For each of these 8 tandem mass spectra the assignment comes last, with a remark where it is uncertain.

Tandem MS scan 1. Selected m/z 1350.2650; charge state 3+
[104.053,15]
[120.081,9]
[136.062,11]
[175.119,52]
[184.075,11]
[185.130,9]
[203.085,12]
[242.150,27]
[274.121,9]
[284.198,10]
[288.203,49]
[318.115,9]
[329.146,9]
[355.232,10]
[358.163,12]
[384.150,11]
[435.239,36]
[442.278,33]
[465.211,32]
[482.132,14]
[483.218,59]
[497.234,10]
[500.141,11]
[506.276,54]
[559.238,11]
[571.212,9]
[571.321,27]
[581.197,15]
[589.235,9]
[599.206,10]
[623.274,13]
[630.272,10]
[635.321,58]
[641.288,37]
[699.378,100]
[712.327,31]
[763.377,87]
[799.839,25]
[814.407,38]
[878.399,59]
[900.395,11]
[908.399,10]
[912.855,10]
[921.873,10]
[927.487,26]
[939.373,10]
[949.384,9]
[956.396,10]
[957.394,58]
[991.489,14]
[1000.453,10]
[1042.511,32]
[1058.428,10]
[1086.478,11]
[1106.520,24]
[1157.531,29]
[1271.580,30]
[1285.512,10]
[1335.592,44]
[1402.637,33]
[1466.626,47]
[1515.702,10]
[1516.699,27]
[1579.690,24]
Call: SS[Phospho]TGSVSAAQQEASNIEDAMAAVALIMNDDIDGAEAM[Oxidation]LR (40%); alternatively SST[Phospho]GSVSAAQQEASNIEDAMAAVALIMNDDIDGAEAM[Oxidation]LR (25%); alternatively S[Phospho]STGSVSAAQQEASNIEDAMAAVALIMNDDIDGAEAM[Oxidation]LR (20%); alternatively anything else (15%)
Ion assignments for the first candidate: 175.119 y(1); 288.203 y(2); 435.239 y(3); 506.276 y(4); 635.321 y(5); 763.377 y(7); 878.399 y(8); 991.489 y(9); 1106.520 y(10); 1335.592 y(12); 1466.626 y(13); 500.141 b(5); 599.206 b(6); 442.278 y(4)-CH4SO; 571.321 y(5)-CH4SO; 699.378 y(7)-CH4SO; 814.407 y(8)-CH4SO; 927.487 y(9)-CH4SO; 1042.511 y(10)-CH4SO; 1271.580 y(12)-CH4SO; 1402.637 y(13)-CH4SO; 1515.702 y(14)-CH4SO; 482.132 b(5)-H2O; 581.197 b(6)-H2O; 571.212 a(6); 242.150 int AAV; 274.121 int AMA; 284.198 int VAL; 329.146 int QEA; 355.232 int AVAL; 358.163 int IED; 104.053 imm. M

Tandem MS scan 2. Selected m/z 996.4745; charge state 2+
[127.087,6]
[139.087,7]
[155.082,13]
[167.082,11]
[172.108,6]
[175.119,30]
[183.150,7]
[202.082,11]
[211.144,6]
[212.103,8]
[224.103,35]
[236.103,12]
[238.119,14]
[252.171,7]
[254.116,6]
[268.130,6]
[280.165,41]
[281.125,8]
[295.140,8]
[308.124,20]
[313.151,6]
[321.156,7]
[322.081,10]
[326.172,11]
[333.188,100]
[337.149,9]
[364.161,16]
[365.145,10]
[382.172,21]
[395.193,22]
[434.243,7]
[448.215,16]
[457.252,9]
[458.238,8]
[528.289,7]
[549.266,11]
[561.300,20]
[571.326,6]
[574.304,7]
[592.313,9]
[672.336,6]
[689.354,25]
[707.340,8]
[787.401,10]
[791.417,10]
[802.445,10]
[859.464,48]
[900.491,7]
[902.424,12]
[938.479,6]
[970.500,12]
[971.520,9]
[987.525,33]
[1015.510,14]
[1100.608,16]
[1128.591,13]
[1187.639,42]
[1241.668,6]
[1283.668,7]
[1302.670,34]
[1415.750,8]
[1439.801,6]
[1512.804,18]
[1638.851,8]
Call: SNPSS[Phospho]PTLLIDSELGPER (40%); alternatively SNPS[Phospho]SPTLLIDSELGPER (25%); alternatively S[Phospho]NPSSPTLLIDSELGPER (20%); alternatively anything else (15%)
Ion assignments for the first candidate: 175.119 y(1); 458.238 y(4); 571.326 y(5); 787.401 y(7); 902.424 y(8); 1015.510 y(9); 1128.591 y(10); 1241.668 y(11); 1439.801 y(13); 202.082 b(2); 281.125 b(3)-H2O

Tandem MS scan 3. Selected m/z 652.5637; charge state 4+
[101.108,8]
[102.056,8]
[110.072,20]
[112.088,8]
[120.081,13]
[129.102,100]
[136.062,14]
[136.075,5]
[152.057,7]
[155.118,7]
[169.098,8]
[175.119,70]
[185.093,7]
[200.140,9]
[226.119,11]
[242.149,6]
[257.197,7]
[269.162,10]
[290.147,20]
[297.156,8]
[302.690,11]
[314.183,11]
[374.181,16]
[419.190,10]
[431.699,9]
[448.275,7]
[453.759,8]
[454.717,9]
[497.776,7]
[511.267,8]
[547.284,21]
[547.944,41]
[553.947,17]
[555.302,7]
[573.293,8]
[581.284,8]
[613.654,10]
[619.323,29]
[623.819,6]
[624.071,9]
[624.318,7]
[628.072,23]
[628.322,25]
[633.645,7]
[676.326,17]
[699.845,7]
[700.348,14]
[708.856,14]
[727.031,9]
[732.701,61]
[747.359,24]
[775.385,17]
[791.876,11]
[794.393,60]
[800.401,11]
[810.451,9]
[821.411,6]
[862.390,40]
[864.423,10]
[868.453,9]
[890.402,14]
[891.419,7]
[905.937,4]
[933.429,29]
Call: KGGAPSLAADS[Phospho]RPSSVRPEAAMSER (50%); alternatively KGGAPSLAADSRPSS[Phospho]VRPEAAMSER (20%); alternatively KGGAPSLAADSRPS[Phospho]SVRPEAAMSER (15%)
Ion assignments for the first candidate: 175.119 y(1); 890.402 y(8); 573.293 y(10)++; 708.856 y(13)++; 314.183 b(4); 868.453 b(10); 699.845 y(13)-H2O++; 821.411 y(15)-H3PO4++; 169.098 b(2)-NH3; 226.119 b(3)-NH3; 297.156 b(4)-NH3; 547.284 b(12)-H3PO4++; 101.108 a(1); 628.072 p-H3PO4++++; 102.056 imm. E; 112.088 imm. R-NH3; 628.322 p-H3PO4++++ M+1

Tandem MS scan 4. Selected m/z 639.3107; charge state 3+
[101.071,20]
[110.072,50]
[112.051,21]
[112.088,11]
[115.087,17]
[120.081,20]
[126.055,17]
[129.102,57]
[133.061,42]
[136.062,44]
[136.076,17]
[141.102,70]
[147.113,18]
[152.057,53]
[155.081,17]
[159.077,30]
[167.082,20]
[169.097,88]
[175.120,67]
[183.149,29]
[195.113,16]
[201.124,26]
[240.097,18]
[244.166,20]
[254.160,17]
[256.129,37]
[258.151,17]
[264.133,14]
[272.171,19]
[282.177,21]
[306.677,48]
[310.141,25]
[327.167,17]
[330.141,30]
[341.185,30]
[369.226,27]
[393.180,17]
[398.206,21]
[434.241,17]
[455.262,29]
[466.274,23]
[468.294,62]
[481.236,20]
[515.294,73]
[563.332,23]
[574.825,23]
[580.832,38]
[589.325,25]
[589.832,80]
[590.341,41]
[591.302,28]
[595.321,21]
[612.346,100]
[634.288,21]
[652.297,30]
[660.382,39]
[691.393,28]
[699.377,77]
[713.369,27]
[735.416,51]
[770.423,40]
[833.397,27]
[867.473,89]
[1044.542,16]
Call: AST[Phospho]PETTPLAPASPPATAR (40%); alternatively ASTPETT[Phospho]PLAPASPPATAR (35%); alternatively ASTPET[Phospho]TPLAPASPPATAR (10%); alternatively anything else (15%)
Ion assignments for the first candidate: 175.120 y(1); 515.294 y(5); 258.151 y(5)++; 612.346 y(6); 306.677 y(6)++; 699.377 y(7); 770.423 y(8); 867.473 y(9); 434.241 y(9)++; 574.825 y(12)++; 159.077 b(2); 595.321 y(6)-NH3; 341.185 y(7)-H2O++; 256.129 int PAS; 327.167 int APAS; 112.088 imm. R-NH3

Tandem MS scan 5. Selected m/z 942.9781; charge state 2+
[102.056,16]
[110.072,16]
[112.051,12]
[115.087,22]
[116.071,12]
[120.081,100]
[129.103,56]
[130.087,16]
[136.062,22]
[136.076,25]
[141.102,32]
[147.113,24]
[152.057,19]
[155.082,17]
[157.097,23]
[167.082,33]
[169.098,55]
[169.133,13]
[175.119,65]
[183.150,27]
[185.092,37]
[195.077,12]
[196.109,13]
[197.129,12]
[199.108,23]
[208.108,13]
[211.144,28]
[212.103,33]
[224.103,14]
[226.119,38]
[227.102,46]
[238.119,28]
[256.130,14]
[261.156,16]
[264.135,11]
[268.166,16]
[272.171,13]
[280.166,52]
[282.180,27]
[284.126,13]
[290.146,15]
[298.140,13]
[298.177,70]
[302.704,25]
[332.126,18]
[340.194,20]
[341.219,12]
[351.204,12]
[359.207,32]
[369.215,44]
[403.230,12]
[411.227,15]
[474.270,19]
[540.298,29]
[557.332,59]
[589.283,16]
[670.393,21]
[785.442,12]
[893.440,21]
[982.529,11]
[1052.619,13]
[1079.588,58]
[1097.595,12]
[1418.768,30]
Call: SPLAPELPPSSVIAS[Phospho]PSR (85%); alternatively anything else (15%)
Bond coverage: 6 of 17
Ion assignments: 175.119 y(1); 359.207 y(3); 589.283 y(11)++; 185.092 b(2); 298.177 b(3); 369.215 b(4); 982.529 y(10)-H3PO4; 1079.588 y(11)-H3PO4; 540.298 y(11)-H3PO4++; 1418.768 y(14)-H3PO4; 167.082 b(2)-H2O; 280.166 b(3)-H2O; 351.204 b(4)-H2O; 157.097 a(2); 341.219 a(4); 282.180 int PLA; 298.140 int APE; 411.227 int LAPE; 102.056 imm. E

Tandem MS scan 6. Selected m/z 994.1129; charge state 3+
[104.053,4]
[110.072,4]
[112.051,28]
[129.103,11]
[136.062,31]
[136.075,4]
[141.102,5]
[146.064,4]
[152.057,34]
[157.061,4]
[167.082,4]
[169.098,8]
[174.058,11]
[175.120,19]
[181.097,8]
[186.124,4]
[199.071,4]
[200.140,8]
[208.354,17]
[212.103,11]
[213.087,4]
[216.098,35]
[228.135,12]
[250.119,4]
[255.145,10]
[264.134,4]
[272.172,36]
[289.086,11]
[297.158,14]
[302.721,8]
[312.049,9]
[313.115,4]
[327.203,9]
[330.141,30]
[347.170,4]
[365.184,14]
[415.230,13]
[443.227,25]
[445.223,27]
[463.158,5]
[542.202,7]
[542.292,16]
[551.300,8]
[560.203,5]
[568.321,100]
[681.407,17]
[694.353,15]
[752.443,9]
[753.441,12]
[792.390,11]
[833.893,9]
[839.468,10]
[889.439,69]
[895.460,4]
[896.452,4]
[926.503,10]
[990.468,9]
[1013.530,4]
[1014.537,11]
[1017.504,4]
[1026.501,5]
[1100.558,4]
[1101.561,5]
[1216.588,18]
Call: [Acetyl]-MDSTTAGRKPS[Phospho]IEGPNPTEPPSTSASSR (80%); alternatively anything else (20%)
Ion assignments: 175.120 y(1); 792.390 y(8); 889.439 y(9); 445.223 y(9)++; 1216.588 y(12); 174.058 b(1); 289.086 b(2); 990.468 b(9); 560.203 b(5)-H2O; 833.893 b(16)-H3PO4++; 146.064 a(1); 104.053 imm. M

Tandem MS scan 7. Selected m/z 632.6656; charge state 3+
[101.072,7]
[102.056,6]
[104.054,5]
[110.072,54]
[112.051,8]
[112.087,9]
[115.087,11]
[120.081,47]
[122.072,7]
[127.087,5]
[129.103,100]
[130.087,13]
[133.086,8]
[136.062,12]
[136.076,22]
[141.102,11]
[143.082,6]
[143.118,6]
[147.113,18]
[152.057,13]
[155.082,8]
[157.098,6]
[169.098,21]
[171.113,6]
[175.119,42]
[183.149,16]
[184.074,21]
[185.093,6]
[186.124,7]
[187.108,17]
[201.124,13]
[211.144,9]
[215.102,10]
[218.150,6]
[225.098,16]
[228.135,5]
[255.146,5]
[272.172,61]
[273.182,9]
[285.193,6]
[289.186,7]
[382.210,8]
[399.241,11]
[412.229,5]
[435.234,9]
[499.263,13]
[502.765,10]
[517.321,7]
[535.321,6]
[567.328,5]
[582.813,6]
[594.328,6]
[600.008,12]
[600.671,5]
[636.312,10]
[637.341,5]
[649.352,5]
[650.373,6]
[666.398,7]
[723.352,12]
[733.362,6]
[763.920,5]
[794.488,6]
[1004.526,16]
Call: KGVNGPIKPALSHSAS[Phospho]PR (95%)
Bond coverage: 8 of 17
Ion assignments: 175.119 y(1); 272.172 y(2); 186.124 b(2); 285.193 b(3); 399.241 b(4); 666.398 b(7); 794.488 b(8); 650.373 b(13)++; 255.146 y(2)-NH3; 412.229 y(4)-H3PO4; 499.263 y(5)-H3PO4; 723.352 y(7)-H3PO4; 1004.526 y(10)-H3PO4; 502.765 y(10)-H3PO4++; 169.098 b(2)-NH3; 382.210 b(4)-NH3; 763.920 b(16)-H3PO4++; 600.008 p-H3PO4+++; 110.072 imm. H; 112.087 imm. R-NH3

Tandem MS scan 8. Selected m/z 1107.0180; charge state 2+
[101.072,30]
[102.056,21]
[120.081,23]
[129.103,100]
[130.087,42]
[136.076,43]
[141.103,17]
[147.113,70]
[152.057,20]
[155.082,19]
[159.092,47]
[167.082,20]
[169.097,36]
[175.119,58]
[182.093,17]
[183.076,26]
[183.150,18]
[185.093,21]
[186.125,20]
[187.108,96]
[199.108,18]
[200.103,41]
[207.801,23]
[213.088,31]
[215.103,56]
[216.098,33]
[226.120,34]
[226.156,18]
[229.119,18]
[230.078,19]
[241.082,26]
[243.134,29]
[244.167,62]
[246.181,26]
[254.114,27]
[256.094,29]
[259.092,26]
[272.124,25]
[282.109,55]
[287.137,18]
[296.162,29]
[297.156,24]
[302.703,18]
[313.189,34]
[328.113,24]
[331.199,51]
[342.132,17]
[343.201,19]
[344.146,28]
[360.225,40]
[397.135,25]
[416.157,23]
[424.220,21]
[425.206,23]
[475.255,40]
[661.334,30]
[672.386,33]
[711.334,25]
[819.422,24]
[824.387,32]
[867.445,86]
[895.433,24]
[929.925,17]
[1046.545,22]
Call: QALESQALGFTGGNS[Phospho]PMLSPK (80%); alternatively QALESQALGFT[Phospho]GGNSPMLSPK (5%)
Ion assignments for the first candidate: 147.113 y(1); 244.167 y(2); 331.199 y(3); 672.386 y(6); 200.103 b(2); 313.189 b(3); 129.103 y(1)-H2O; 130.087 y(1)-NH3; 226.156 y(2)-H2O; 182.093 b(2)-H2O; 183.076 b(2)-NH3; 296.162 b(3)-NH3; 424.220 b(4)-H2O; 425.206 b(4)-NH3; 711.334 b(7)-NH3; 101.072 a(1); 216.098 int TGG; 287.137 int SQA; 102.056 imm. E; 120.081 imm. F

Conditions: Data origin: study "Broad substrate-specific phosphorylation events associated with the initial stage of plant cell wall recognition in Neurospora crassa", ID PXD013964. This sample is of Neurospora crassa origin. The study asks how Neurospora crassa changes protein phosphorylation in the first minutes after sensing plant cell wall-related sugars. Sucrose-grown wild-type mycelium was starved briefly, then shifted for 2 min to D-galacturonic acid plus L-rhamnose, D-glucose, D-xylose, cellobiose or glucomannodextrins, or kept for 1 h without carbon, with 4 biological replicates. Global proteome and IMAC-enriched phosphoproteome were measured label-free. Digestion enzyme: trypsin. Spectra from Q Exactive.